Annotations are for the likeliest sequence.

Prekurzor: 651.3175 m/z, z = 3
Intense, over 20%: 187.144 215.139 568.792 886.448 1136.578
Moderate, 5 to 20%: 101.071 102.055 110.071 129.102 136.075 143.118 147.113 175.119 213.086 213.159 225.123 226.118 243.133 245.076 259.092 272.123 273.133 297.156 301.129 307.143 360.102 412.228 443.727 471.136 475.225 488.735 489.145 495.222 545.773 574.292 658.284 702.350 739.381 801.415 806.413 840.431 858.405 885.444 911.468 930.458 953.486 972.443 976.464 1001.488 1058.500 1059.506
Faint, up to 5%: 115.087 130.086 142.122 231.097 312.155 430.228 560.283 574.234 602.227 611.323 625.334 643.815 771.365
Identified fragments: 147.113 -> y1 +K, 412.228 -> y3 +HQ, 611.323 -> y5 +AQ, 739.381 -> y7 +GA, 840.431 -> y8 +T, 911.468 -> y9 +A, 1136.578 -> y11 +PQ, 568.792 -> y11(2+), 625.334 -> y12(2+) +L, 215.139 -> b2 +TI, 129.102 -> y1-18, 130.086 -> y1-17, 560.283 -> y11-17(2+), 187.144 -> a2, 976.464 -> parent(2+), 297.156 -> PQA internal, 360.102 -> DED internal, 489.145 -> EDED internal, 101.071 -> immonium Q, 102.055 -> immonium E, 110.071 -> immonium H
Proposed peptide: TIEDEDLPQATGAAQHQK (0.99)
Precursor mass error: +1.2 ppm | Intensity explained: 48% | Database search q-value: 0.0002 | Source protein: Uncharacterized protein LOC116287130 isoform X1 (LOC116287130, A0A6P8HAV6) | Residues whose order the peaks leave open: T1-I2, E3-D6, P8-Q9, G12-A13, A14-Q15, H16-Q17

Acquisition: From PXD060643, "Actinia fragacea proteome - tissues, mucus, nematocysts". Species sampled: Actinia fragacea. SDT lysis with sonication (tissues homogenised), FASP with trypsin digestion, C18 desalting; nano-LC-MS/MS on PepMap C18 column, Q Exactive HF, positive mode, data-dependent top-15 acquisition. Sample details: extract: SDT buffer protein extract, trypsin digest. Digestion protease: trypsin. The mass spectrometer was Q Exactive HF.